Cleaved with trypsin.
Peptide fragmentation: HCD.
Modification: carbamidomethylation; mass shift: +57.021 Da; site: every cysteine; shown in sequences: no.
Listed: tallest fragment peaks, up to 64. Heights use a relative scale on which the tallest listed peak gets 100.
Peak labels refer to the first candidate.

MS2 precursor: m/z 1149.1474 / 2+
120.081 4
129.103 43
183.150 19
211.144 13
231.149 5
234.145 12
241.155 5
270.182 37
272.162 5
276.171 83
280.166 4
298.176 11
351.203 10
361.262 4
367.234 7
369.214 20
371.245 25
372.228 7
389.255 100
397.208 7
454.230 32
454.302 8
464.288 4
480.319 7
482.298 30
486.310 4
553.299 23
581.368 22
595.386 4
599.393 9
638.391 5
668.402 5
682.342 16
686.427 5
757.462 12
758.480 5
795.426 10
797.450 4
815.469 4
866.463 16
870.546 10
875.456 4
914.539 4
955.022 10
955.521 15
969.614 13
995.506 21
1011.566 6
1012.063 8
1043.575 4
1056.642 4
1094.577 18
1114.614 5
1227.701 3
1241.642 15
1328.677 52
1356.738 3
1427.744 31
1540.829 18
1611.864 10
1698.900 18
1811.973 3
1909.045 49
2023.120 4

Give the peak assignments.
immonium F 120.081; y1-H2O 129.103; int. IP-CO 183.150; int. IP 211.144; y2 234.145; int. ISA 272.162; b2 276.171; int. PIS-H2O 280.166; int. PIS 298.176; a3 361.262; int. PISA 369.214; b3-H2O 371.245; b3-NH3 372.228; b3 389.255; y3 397.208; y4 454.230; int. PISAL 482.298; b4 486.310; y5 553.299; int. PISALV 581.368; b5 599.393; y6 682.342; b6 686.427; b7 757.462; y7 795.426; y8 866.463; b8 870.546; y18²⁺ 955.022; y18²⁺ isotope 955.521; b9 969.614; y9 995.506; y19²⁺ 1011.566; y19²⁺ isotope 1012.063; b10 1056.642; y10 1094.577; y11 1241.642; y12 1328.677; y13 1427.744; y14 1540.829; y15 1611.864; y16 1698.900; y17 1811.973; y18 1909.045

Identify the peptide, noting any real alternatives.
1) FKIPISALVSFVEALEVGYSK, probability 99%

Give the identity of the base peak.
The identity of the m/z 389.255 peak is b3: the first 3 residues (FKI), charge 1+.